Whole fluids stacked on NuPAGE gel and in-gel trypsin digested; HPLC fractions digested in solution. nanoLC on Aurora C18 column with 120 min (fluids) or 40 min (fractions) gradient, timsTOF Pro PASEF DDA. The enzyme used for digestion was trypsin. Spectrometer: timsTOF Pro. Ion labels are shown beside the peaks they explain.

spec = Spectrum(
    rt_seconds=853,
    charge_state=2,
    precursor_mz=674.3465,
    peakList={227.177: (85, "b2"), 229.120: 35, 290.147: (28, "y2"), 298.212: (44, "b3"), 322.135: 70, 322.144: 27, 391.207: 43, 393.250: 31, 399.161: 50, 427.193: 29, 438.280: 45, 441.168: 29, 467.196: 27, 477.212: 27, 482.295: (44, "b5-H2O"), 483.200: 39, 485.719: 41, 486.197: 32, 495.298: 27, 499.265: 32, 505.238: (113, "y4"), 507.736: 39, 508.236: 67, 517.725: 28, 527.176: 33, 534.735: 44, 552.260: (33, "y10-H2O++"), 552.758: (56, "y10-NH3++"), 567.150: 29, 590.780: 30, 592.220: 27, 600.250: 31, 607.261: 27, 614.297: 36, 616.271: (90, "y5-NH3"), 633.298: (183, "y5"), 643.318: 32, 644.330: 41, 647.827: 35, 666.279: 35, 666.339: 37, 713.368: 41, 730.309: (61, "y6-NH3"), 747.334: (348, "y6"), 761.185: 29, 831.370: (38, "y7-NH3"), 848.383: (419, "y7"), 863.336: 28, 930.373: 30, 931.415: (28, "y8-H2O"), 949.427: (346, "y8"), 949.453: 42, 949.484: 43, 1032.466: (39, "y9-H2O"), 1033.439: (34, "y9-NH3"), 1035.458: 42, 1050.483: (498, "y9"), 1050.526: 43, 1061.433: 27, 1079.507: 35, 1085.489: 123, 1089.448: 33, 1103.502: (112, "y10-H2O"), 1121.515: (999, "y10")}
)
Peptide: LIATTTNQNTDR [confident, 99%]
PTMs: none; Mass error: -0.4 ppm; Share of listed intensity explained: 68%; Bonds covered: 8 of 11; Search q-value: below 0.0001; Observed mass: 1346.678 Da; Order not shown by the fragments: N9-T10, D11-R12